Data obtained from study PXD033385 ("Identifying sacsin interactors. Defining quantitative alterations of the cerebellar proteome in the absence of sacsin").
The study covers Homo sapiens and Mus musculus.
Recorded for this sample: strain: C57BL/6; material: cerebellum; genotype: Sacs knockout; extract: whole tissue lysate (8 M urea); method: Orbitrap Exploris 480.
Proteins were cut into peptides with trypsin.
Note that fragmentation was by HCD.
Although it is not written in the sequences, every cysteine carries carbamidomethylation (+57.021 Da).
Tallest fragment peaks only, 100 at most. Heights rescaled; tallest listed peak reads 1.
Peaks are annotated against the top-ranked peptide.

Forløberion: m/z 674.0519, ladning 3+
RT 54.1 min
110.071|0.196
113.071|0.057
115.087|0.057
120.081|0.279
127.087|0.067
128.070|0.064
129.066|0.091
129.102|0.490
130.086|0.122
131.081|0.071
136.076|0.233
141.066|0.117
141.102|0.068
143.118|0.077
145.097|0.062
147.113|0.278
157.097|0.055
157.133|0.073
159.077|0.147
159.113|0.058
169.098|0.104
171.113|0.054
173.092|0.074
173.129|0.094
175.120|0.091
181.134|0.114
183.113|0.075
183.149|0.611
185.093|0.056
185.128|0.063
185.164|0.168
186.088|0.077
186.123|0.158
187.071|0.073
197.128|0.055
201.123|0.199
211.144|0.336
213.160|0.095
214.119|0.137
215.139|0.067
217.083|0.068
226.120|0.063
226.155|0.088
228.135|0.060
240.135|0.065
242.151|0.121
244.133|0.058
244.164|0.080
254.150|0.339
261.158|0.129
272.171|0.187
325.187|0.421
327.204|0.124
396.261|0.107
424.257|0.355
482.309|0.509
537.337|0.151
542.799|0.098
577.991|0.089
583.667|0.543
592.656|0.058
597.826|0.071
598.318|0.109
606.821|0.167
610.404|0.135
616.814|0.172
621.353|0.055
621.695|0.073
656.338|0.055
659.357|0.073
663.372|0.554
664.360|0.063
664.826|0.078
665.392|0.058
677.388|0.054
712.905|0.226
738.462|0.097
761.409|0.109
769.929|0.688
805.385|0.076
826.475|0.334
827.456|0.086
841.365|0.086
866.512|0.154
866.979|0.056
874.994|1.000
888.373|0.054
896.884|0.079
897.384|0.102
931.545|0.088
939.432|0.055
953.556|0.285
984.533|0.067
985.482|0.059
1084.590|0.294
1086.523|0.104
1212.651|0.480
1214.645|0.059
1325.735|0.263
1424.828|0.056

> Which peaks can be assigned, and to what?
175.12 y1 +R; 272.17 y2 +P; 482.31 y4 +PL; 610.40 y5 +K; 738.46 y6 +Q; 866.51 y7 +Q; 953.56 y8 +S; 1084.59 y9 +M; 542.80 y9^2+; 1212.65 y10 +Q; 606.82 y10^2+; 1325.74 y11 +I; 663.37 y11^2+; 1424.83 y12 +V; 712.91 y12^2+; 826.48 y14^2+ +LN; 583.67 y15^3+ +P; 931.55 y16^2+ +L; 159.08 b2 +GT; 769.93 b14^2+; 874.99 b16^2+ +PL; 597.83 y10-18^2+; 598.32 y10-17^2+; 141.07 b2-18; 254.15 b3-18; 677.39 b7-18; 761.41 b14-17^2+; 131.08 a2; 244.16 a3; 183.15 internal LP-28; 185.16 internal VI-28; 186.12 internal NV-28; 197.13 internal TL-18; 211.14 internal LP; 213.16 internal VI; 214.12 internal NV; 215.14 internal TL; 226.16 internal KP; 228.14 internal LN; 242.15 internal IQ; 325.19 internal PLN; 327.20 internal LNV; 424.26 internal PLNV; 537.34 internal PLNVI

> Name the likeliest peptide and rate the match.
GTLPLNVIQMSQQKPLPR
Chance of being right: 99%